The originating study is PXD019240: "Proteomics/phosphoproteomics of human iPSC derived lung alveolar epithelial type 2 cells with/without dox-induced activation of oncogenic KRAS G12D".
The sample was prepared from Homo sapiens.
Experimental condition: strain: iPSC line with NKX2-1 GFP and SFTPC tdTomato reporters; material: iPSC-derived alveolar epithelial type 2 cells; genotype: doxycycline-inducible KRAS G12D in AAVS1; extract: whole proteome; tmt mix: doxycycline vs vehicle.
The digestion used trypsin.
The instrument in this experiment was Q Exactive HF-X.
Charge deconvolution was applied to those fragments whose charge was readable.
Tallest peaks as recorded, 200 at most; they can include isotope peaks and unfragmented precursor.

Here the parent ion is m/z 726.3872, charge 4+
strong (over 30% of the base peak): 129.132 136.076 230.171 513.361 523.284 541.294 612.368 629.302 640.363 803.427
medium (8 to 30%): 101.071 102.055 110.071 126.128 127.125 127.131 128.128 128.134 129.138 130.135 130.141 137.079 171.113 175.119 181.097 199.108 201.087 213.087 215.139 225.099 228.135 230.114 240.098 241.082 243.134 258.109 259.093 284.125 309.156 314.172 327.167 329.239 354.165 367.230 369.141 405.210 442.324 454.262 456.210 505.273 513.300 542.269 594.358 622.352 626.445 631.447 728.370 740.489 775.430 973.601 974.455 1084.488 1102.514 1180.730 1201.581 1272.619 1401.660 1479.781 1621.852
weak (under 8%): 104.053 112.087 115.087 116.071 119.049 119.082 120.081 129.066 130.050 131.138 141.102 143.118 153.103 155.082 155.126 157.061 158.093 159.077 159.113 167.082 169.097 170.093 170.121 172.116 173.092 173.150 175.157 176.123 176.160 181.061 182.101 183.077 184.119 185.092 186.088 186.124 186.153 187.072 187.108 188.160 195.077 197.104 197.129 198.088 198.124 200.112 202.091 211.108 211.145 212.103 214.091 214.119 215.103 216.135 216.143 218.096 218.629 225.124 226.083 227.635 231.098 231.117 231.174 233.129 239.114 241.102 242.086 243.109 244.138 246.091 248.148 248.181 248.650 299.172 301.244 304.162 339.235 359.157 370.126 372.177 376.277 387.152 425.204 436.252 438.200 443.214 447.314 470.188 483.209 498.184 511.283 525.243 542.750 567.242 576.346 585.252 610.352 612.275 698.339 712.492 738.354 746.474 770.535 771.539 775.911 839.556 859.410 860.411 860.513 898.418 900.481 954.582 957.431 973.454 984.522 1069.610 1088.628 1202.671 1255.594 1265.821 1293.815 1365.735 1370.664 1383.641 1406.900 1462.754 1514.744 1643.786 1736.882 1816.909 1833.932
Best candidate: (+229.16)-VIAINVDDPDAANYNDINDVK(+229.16)R 99%
Modified residues: a TMT 6/10/11-plex tag on the N-terminus and a TMT 6/10/11-plex tag on K21 | Error: -1.4 ppm | Intensity explained: 41% | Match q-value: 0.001 | Source protein: Inorganic pyrophosphatase (PPA1, Q15181) | Neutral mass: 2901.520 Da
Peaks accounted for:
ion	m/z
Imm-R-NH3	112.087
reporter	126.128
reporter	127.125
reporter	127.131
reporter	128.128
reporter	128.134
reporter	129.132
reporter	129.138
reporter	130.135
reporter	130.141
reporter	131.138
Imm-Y	136.076
Imm-Y iso1	137.079
y1-NH3	158.093
y1	175.119
y1 iso1	176.123
intact tag	230.171
intact tag iso1	231.174
DAA internal	258.109
PDA internal	284.125
AIN internal	299.172
a1	301.244
b1	329.239
b2	442.324
b3	513.361
y12+++	541.294
b4	626.445
y3	631.447
a5	712.492
b5	740.489
y4	746.474
y11++	775.911
b6	839.556
y5	860.513
b7	954.582
y6	973.601
b8	1069.610
y7	1088.628
y8	1202.671
y9	1365.735
y10-NH3	1462.754
y10	1479.781
y12	1621.852
y13	1736.882
y14-NH3	1816.909
y14	1833.932